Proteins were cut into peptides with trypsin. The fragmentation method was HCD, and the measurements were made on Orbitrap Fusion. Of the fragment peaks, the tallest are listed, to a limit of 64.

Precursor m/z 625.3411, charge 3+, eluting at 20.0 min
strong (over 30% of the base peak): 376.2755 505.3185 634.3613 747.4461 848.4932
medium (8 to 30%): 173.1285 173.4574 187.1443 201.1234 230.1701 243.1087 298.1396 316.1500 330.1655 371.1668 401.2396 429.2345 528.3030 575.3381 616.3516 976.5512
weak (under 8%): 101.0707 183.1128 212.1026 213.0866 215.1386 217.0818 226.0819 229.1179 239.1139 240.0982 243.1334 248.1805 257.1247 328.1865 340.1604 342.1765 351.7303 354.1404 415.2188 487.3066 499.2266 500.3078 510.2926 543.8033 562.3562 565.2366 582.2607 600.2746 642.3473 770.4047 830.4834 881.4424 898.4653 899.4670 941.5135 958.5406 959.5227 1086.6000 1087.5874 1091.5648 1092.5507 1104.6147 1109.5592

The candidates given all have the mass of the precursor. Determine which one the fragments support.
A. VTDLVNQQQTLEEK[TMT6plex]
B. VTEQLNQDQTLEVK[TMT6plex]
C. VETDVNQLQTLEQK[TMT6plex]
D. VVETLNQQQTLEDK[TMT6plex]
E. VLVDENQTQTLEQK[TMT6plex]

A, i.e. VTDLVNQQQTLEEK[TMT6plex].

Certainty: near certain
Peak labels: 376.2755 (y1); 505.3185 (y2); 634.3613 (y3); 747.4461 (y4); 848.4932 (y5); 976.5512 (y6); 1104.6147 (y7); 201.1234 (b2); 316.1500 (b3); 429.2345 (b4); 528.3030 (b5); 642.3473 (b6); 770.4047 (b7); 898.4653 (b8); 487.3066 (y2-H2O); 616.3516 (y3-H2O); 830.4834 (y5-H2O); 958.5406 (y6-H2O); 959.5227 (y6-NH3); 1086.6000 (y7-H2O); 1087.5874 (y7-NH3); 543.8033 (y7-H2O++); 183.1128 (b2-H2O); 298.1396 (b3-H2O); 510.2926 (b5-H2O); 881.4424 (b8-NH3); 1109.5592 (b10-H2O); 173.1285 (a2); 401.2396 (a4); 500.3078 (a5); 187.1443 (int. TL-CO); 215.1386 (int. TL); 217.0818 (int. TD); 229.1179 (int. DL); 243.1087 (int. NQ); 243.1334 (int. LE); 257.1247 (int. QQ); 328.1865 (int. DLV); 330.1655 (int. TDL); 342.1765 (int. VNQ); 371.1668 (int. NQQ); 499.2266 (int. NQQQ); 101.0707 (imm(Q)); 230.1701 (whole tag)